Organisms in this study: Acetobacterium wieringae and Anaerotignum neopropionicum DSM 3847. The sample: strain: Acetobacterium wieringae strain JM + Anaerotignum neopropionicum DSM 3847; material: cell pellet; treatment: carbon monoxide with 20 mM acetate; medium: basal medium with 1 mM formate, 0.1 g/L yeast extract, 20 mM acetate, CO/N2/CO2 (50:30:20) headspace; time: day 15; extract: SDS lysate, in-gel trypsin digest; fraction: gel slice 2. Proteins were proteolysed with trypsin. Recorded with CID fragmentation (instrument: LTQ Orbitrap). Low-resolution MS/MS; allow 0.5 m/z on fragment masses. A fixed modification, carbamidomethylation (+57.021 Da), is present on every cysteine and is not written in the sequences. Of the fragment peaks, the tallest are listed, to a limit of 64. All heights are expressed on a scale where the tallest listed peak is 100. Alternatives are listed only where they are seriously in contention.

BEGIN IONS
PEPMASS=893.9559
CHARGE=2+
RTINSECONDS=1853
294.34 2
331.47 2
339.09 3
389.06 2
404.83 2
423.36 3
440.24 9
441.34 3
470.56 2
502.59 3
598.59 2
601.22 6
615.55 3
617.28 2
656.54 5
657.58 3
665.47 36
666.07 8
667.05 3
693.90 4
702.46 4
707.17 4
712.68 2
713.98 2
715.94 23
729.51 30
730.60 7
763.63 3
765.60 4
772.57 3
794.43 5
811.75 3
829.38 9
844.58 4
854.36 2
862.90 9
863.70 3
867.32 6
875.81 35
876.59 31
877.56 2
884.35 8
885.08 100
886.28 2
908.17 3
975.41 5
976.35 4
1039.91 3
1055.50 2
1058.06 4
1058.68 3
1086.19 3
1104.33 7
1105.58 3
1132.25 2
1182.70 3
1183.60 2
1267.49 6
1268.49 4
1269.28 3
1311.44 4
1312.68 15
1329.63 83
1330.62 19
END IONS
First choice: ENLTPQEMDNILNKK (secure, 99%)
Formula: C75H127N21O27S; Species: Anaerotignum neopropionicum; Precursor neutral mass: 1785.897 Da
Peak assignments: 389.06 (y3) | 729.51 (y6) | 844.58 (y7) | 975.41 (y8) | 1329.63 (y11) | 665.47 (y11++) | 715.94 (y12++) | 772.57 (y13++) | 829.38 (y14++) | 1312.68 (y11-NH3) | 339.09 (b3-H2O) | 440.24 (b4-H2O) | 794.43 (b7-H2O) | 1267.49 (b11-H2O) | 885.08 (parent-H2O++) | 441.34 (b4-H2O 13C) | 730.60 (y6 13C) | 976.35 (y8 13C) | 1330.62 (y11 13C)